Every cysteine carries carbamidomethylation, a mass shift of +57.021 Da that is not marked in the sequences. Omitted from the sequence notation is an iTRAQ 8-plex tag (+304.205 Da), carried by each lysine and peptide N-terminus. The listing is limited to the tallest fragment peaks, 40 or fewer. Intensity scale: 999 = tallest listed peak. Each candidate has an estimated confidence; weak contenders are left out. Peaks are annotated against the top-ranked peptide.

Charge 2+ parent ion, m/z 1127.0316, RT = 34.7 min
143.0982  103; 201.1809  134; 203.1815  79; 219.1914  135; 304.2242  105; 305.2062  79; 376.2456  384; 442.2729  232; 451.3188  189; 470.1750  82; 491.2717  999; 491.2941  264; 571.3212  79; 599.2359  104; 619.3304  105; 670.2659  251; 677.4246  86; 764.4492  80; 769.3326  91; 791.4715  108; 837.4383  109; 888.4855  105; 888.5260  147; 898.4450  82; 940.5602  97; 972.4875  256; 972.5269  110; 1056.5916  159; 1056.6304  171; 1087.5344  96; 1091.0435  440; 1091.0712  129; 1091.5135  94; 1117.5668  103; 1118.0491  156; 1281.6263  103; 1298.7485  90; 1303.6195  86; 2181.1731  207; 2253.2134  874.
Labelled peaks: 442.2729 = y4 | 571.3212 = y5 +E | 972.4875 = y8 +TWN | 1087.5344 = y9 +D | 376.2456 = b1 +A | 491.2717 = b2 +D | 619.3304 = b4 +GA | 837.4383 = b6 +FA | 1281.6263 = b10 | 1118.0491 = prec-H2O++
Candidate: ADGAFAISEDTWNEPLGR (prob. 90%)
Modifications: only the fixed ones | Chemical formula: C92[13C]7H149N26[15N]O33 | Monoisotopic mass: 2252.1016 Da | Matched intensity: 34% | Measured neutral mass: 2252.049 Da

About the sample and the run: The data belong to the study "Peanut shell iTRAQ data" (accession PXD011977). The sample was taken from Arachis hypogaea. Sample details: run type: fraction series; material: shell; extract: high-pH reversed-phase peptide fraction; itraq channels: mixed treatment conditions. Proteolysis: trypsin. Data acquired on TripleTOF 5600.